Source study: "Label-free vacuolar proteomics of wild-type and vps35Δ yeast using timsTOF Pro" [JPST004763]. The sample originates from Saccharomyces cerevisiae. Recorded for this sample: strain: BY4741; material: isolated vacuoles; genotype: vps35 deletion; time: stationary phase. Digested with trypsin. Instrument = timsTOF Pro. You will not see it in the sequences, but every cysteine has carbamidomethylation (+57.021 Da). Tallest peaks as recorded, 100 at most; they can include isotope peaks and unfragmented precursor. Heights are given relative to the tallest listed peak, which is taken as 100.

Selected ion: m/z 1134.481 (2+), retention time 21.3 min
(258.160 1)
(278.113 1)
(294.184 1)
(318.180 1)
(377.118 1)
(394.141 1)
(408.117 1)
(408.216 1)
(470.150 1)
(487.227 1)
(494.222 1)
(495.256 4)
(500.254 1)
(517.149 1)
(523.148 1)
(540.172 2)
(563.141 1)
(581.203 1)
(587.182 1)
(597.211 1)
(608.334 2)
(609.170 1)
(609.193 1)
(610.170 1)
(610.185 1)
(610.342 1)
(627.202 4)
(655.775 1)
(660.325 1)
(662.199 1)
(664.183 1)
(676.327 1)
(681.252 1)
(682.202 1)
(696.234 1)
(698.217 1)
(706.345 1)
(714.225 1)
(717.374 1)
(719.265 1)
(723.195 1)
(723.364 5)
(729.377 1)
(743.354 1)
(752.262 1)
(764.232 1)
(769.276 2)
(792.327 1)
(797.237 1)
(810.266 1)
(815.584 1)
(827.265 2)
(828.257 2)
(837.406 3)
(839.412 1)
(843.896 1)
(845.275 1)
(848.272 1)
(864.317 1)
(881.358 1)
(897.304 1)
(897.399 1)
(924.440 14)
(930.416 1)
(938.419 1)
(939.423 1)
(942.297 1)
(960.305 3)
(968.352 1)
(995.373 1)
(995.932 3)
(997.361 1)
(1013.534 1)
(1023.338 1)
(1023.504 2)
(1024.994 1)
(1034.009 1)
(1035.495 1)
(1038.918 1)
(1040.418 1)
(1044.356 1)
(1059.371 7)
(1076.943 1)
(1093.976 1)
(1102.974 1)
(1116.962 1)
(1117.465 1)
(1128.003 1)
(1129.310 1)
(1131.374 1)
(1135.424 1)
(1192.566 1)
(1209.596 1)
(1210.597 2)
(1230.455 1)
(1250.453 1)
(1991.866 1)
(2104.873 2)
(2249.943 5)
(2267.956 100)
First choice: YNDM[Oxidation]SSMDVWVSNDLSNFK
ID confidence: firm
PTMs: oxidation on M4
Elemental formula: C97H142N24O35S2
Calculated mass: 2266.9511 Da
Cleavages seen: 17 of 18
Protein match: Vacuolar protein sorting/targeting protein VPS10 (PEP1, P32319)
Species: Saccharomyces cerevisiae
Peaks accounted for: 278.113 b2+, 294.184 y2+, 408.216 y3+, 487.227 internal WVSN, 495.256 y4+, 523.148 b4-NH3+, 540.172 b4+, 608.334 y5+, 609.193 b5-H2O+, 610.185 b5-NH3+, 627.202 b5+, 696.234 b6-H2O+, 706.345 y6-NH3+, 714.225 b6+, 723.364 y6+, 827.265 b7-H2O+, 828.257 b7-NH3+, 837.406 y7+, 845.275 b7+, 924.440 y8+, 938.419 y16++, 942.297 b8-H2O+, 960.305 b8+, 995.373 b9-CH4SO+, 995.932 y17++, 1023.504 y9+, 1059.371 b9+, 1192.566 y10-NH3+, 1209.596 y10+, 2104.873 y18+, 2267.956 prec+